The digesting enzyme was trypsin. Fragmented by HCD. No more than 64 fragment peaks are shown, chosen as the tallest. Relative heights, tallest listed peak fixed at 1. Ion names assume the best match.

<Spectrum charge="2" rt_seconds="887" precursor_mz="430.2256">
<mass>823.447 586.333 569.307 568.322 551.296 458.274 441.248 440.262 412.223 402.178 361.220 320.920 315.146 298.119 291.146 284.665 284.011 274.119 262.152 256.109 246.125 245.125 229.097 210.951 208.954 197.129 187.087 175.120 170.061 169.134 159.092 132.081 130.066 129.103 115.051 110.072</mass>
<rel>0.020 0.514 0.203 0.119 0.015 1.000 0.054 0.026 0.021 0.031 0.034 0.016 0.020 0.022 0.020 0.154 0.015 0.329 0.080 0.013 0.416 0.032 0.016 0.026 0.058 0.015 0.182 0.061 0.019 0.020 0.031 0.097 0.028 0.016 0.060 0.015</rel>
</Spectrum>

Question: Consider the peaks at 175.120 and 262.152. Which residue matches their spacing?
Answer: The interval measures 87.032 and matches serine (S), residue mass 87.032.

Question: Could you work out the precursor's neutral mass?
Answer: 858.437 Da = 2 × (m/z − 1.00728).

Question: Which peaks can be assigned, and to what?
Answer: 159.092: immonium W; 169.134: int(PV-CO); 175.120: y1; 197.129: int(PV); 245.125: y2-NH3; 246.125: a2; 256.109: b2-H2O; 262.152: y2; 274.119: b2; 284.665: y5-H2O 2+; 315.146: int(WQ); 361.220: y3; 402.178: b3; 412.223: int(QPVS); 440.262: y4-H2O; 441.248: y4-NH3; 458.274: y4; 568.322: y5-H2O; 569.307: y5-NH3; 586.333: y5

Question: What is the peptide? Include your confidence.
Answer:
1) SWQPVSR (high)

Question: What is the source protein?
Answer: RelA-associated inhibitor (PPP1R13L, Q8WUF5), residues 345 to 351.

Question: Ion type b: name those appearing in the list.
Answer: b2 and b3.